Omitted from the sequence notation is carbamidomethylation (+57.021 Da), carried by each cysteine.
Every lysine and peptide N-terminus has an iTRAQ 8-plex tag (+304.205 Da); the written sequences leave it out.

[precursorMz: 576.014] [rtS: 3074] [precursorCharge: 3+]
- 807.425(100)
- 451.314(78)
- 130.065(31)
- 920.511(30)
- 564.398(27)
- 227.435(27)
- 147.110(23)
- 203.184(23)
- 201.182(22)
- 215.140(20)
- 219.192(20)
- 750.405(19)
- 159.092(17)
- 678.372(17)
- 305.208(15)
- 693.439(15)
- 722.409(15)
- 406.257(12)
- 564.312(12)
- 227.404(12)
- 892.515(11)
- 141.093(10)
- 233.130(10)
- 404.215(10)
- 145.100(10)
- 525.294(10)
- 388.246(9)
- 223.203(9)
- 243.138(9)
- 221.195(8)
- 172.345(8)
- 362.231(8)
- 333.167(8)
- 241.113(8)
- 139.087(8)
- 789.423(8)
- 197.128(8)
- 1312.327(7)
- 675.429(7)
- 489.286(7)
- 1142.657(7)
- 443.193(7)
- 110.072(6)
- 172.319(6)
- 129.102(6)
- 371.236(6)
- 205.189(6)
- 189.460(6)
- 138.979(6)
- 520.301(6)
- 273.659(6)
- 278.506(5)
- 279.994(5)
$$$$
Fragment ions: 451.314 -> y1 +K | 564.398 -> y2 +I | 693.439 -> y3 +E | 406.257 -> b1 +T | 750.405 -> b4 +TGW | 807.425 -> b5 +G | 920.511 -> b6 +I | 675.429 -> y3-H2O | 722.409 -> a4 | 892.515 -> a6 | 159.092 -> Imm-W | 305.208 -> whole tag
Candidate: TTGWGILEIK
Probability correct: 99%
Mods: only the fixed ones
Molecular formula: C66[13C]14H132N18[15N]2O21
Monoisotopic mass: 1725.0286 Da
Explained intensity: 44%
Protein match: Phospholipase B-like (PLBD1, A0A452FVJ7)
Residues: 73-82
Taxon: Capra hircus
Precursor neutral mass: 1725.020 Da

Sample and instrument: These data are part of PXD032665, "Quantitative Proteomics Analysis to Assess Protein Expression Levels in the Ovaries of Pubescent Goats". organism=Capra hircus. Conditions of this sample: strain: Anhui white goat; material: ovary; itraq mix: prepubertal and pubertal ovaries. Proteolytic enzyme: trypsin. The spectra were recorded on Q Exactive HF.